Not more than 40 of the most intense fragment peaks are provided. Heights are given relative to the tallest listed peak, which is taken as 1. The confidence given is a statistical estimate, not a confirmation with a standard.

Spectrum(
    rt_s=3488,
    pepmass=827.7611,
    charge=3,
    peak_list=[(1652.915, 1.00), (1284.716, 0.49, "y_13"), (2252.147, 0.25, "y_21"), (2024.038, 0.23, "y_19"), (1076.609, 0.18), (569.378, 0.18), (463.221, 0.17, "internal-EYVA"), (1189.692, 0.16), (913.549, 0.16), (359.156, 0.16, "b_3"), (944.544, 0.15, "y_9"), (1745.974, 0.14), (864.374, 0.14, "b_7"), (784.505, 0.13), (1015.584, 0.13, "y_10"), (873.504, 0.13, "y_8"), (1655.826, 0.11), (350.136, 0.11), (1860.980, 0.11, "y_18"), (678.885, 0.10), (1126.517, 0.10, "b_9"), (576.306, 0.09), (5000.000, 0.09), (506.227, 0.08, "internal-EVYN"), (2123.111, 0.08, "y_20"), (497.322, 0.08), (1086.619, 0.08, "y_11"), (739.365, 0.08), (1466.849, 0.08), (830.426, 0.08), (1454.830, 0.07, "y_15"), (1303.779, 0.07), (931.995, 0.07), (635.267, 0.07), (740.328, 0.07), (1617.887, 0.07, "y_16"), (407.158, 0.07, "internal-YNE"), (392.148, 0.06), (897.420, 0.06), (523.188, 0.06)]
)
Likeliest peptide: TQEVYNEYVAPTAAAGAEIVKEK [99%]
PTMs: none | Chemical formula: C110H173N27O38 | Theoretical neutral mass: 2480.2435 Da | Error: +7.2 ppm | Backbone bonds with an ion: 12 of 22

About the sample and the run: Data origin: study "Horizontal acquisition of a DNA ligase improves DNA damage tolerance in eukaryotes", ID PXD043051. Organism: Adineta vaga. Experimental condition: material: whole animal soluble protein extract. Digestion protease: trypsin. MS/MS acquired on timsTOF Pro.